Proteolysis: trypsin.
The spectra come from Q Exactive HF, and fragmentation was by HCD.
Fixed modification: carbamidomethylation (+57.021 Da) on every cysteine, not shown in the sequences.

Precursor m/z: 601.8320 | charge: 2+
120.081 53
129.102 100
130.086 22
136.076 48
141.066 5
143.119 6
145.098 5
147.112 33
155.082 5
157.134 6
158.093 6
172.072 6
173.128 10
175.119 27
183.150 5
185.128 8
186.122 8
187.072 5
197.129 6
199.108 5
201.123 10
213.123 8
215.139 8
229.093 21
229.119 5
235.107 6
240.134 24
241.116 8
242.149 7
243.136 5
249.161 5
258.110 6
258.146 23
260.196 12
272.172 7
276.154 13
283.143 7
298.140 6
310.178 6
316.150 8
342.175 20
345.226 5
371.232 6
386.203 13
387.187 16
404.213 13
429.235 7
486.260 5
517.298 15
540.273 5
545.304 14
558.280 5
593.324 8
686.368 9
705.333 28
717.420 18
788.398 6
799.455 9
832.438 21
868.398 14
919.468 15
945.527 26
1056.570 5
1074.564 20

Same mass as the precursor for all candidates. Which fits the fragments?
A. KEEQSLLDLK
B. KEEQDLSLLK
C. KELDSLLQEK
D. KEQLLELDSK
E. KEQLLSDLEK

Result: C, KELDSLLQEK.

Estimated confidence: 99%
Annotation: 129.102 (y1-H2O); 147.112 (y1); 945.527 (y8); 240.134 (b2-H2O); 258.146 (b2); 130.086 (y1-NH3); 832.438 (y7); 1074.564 (y9); 717.420 (y6); 387.187 (y3-NH3); 517.298 (y4); 276.154 (y2); 386.203 (y3-H2O); 404.213 (y3); 799.455 (b7); 686.368 (b6); 241.116 (b2-NH3); 593.324 (p-NH3++); 316.150 (int. LDS); 429.235 (int. LDSL); 298.140 (int. LDS-H2O); 371.232 (b3); 486.260 (b4); 1056.570 (b9)
Probable co-eluting peptide: ADFYCAEVAR, 2+, precursor 601.27. Ions: 175.119 (y1); 187.072 (b2); 345.226 (y3); 545.304 (y5); 705.333 (y6); 868.398 (y7)